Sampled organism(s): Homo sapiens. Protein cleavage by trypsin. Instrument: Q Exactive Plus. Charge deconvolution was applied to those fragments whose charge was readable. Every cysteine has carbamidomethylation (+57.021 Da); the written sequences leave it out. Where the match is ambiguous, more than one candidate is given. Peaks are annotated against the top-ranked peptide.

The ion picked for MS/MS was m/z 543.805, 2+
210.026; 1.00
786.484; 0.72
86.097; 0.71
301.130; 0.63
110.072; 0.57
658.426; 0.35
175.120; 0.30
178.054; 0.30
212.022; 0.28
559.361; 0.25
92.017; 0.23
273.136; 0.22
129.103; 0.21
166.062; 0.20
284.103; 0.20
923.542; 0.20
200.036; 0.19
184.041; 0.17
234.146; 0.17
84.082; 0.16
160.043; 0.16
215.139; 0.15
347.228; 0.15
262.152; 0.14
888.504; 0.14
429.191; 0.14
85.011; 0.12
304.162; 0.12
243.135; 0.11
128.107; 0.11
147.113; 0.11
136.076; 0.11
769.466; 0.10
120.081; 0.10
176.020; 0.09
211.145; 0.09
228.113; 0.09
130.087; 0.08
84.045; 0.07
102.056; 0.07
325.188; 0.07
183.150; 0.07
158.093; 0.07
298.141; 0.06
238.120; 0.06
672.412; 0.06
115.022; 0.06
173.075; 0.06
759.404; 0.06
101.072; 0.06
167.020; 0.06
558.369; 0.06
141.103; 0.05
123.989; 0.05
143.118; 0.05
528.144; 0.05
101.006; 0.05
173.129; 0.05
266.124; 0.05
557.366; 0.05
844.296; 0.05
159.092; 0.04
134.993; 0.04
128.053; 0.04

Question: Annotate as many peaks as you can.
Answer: 175.12 -> y1 +R; 559.36 -> y5; 658.43 -> y6 +V; 786.48 -> y7 +Q; 923.54 -> y8 +H; 301.13 -> b2 +YH; 429.19 -> b3 +Q; 158.09 -> y1-NH3; 769.47 -> y7-NH3; 273.14 -> a2; 266.12 -> internal HQ; 84.05 -> imm Q-NH3; 86.10 -> imm L/I; 101.07 -> imm Q; 110.07 -> imm H; 136.08 -> imm Y

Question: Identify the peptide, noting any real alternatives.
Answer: YHQVSLLAR 99%